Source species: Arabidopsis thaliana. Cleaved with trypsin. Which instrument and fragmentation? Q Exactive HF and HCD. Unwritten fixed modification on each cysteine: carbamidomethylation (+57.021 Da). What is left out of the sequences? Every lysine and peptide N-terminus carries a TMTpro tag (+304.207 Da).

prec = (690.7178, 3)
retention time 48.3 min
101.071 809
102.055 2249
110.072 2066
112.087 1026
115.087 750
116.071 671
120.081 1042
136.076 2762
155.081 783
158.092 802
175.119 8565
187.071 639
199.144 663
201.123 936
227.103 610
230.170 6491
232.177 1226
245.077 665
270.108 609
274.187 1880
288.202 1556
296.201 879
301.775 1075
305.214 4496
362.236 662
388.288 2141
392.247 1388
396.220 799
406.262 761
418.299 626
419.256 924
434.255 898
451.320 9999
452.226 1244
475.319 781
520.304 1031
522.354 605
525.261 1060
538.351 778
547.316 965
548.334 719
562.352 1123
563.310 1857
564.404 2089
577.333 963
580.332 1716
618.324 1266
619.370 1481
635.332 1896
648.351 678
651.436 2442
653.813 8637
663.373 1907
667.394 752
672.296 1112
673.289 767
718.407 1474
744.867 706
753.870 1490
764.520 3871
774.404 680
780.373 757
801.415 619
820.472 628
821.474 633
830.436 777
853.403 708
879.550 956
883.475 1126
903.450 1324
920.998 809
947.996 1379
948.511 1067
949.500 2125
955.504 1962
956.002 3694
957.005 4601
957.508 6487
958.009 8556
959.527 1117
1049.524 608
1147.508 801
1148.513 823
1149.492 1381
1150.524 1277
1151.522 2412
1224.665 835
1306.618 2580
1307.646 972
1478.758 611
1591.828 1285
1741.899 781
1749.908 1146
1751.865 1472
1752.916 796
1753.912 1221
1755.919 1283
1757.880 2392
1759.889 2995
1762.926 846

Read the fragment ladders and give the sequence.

The neutral mass calculated from the precursor m/z 690.7178 and charge 3+ is 2069.132 Da.

The y-ion series, read from the C-terminus, with a start of 19.018 (water plus a proton):
y1 451.320: +432.302 = K(+304.21)
y2 564.404: +113.084 = L/I
y3 651.436: +87.032 = S
y4 764.520: +113.084 = L/I
y5 879.550: +115.030 = D
From the last y ion to the intact peptide (MH+): 1190.59 = a gap that this step does not resolve

Series: b; read from: N-terminus; start: a proton (1.007):
b1 392.247: +391.240 = S with the terminal +304.21
b 520.304: +128.057 = tentatively Q, or A + G, order unknown
b 635.332: +115.028 = D
b 1049.524: +414.192 = a gap that this step does not resolve
b 1306.618: +257.094 = tentatively C(+57.02) + P, or E + Q, order unknown

Joining the ladders at b 1049.524 and y 879.550: 142.07 = a mass that would fit A + A

Putting the steps together: S[gap 128.057]D[gap 414.192][gap 142.07]DLSLK. This is not a full sequence. Mass does not tell L from I, so L stands for either.

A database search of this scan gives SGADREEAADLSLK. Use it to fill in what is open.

Gap 128.057 -> GA (128.059)
Gap 414.192 -> REE (414.186)
Gap 142.07 -> AA (142.074)
Peptide mass: 2069.125 Da (calculated).

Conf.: firm, 99%
Identified fragments:
immonium E	102.055
immonium R-17	112.087
whole tag	305.214
b1	392.247
b5^2+	396.220
y1	451.320
b6-17^2+	452.226
b3	520.304
b7^2+	525.261
y2	564.404
b4	635.332
y3	651.436
b10^2+	653.813
y10^2+	718.407
b12-18^2+	744.867
b12^2+	753.870
y4	764.520
b5-17	774.404
b13-18^2+	801.415
y5	879.550
b6-17	903.450
b7	1049.524
b10	1306.618